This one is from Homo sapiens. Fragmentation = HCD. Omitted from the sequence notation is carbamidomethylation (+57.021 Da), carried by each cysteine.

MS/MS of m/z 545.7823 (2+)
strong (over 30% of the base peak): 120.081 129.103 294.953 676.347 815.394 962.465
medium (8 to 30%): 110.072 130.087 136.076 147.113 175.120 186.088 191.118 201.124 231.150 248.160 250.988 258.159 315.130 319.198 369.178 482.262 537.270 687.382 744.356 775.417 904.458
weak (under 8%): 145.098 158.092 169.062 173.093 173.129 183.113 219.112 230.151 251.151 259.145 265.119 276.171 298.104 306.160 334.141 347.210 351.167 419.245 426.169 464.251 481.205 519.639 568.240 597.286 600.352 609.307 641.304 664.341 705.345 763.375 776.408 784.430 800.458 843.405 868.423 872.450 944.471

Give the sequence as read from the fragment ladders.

From precursor m/z 545.7823 and charge 2+, the neutral mass comes to 1089.550 Da.

The y-ion series, read from the C-terminus, with a start of 19.018 (water plus a proton):
y1 147.113: +128.095 = K
y2 248.160: +101.047 = T
y3 319.198: +71.038 = A
y4 482.262: +163.064 = Y
y5 597.286: +115.024 = D
y6 744.356: +147.070 = F
y7 815.394: +71.038 = A
y8 962.465: +147.071 = F
End of the y ladder to MH+: 128.09 = K

b series from the N-terminal end, starting value H+ (1.007):
b2 276.171: +275.164 = a gap consistent with F + K
b3 347.210: +71.039 = A
b5 609.307: +262.097 = a gap consistent with D + F, or M + M
b7 843.405: +234.098 = a gap consistent with A + Y, or F + S, or H + P
What remains between the final b ion and the whole peptide (MH+, less water)? 229.14 = a gap consistent with K + T

Calculated mass 1089.549 Da; matched peptide KFAFDYATK.

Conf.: 99%
Labelled peaks: 120.081 [imm(F)] | 129.103 [y1-H2O] | 130.087 [y1-NH3] | 136.076 [imm(Y)] | 145.098 [int. AT-CO] | 147.113 [y1] | 173.093 [int. AT] | 191.118 [int. FA-CO] | 219.112 [int. FA] | 230.151 [y2-H2O] | 248.160 [y2] | 258.159 [b2-H2O] | 259.145 [b2-NH3] | 276.171 [b2] | 319.198 [y3] | 334.141 [int. AFD] | 347.210 [b3] | 426.169 [int. FDY] | 464.251 [y4-H2O] | 482.262 [y4] | 537.270 [precursor-NH3²⁺] | 597.286 [y5] | 609.307 [b5] | 744.356 [y6] | 815.394 [y7] | 843.405 [b7] | 962.465 [y8]